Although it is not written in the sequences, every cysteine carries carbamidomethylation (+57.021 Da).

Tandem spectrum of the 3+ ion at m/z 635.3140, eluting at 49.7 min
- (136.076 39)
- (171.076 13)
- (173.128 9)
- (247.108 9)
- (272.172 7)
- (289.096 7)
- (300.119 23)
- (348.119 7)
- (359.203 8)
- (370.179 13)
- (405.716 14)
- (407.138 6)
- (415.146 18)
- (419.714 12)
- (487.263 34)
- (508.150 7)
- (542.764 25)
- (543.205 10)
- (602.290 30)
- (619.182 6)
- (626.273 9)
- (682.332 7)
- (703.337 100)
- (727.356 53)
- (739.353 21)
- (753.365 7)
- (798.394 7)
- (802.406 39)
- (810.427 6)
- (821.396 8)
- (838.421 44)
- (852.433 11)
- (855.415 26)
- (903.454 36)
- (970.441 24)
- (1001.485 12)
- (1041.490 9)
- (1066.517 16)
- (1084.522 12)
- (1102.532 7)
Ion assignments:
- imm(Y), 136.076
- y2, 272.172
- y3, 359.203
- b7 2+, 370.179
- b8 2+, 419.714
- y4, 487.263
- b10-H2O 2+, 542.764
- y5, 602.290
- b6, 682.332
- y6, 703.337
- b7, 739.353
- y7, 802.406
- a8, 810.427
- b8-NH3, 821.396
- b8, 838.421
- y8, 903.454
- b9, 1001.485
- y9, 1066.517
- b10-H2O, 1084.522
- b10, 1102.532
Top candidate: PLGHNYGVYTVTDQSPR - 0.99
Modifications: none
Elemental formula: C84H126N24O27
Precursor mass error: -1.2 ppm
Matched intensity: 63%
Backbone bonds with an ion: 10 of 16
Source protein: Cartilage intermediate layer protein 2 (CILP2, Q8IUL8)
Location: 1054-1070
Neutral mass: 1902.920 Da
Cleavage: one end was not made by the enzyme
Order taken from the database: P1-Y6, P16-R17

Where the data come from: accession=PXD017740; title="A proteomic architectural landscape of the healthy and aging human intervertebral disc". Taxonomy: Homo sapiens. Sample conditions: material: intervertebral disc; extract: 4M guanidine hydrochloride extract, tryptic peptides; fraction: high pH reversed-phase fraction 2. The proteins underwent trypsin digestion. Fragmentation by HCD; spectra measured on Orbitrap Fusion Lumos.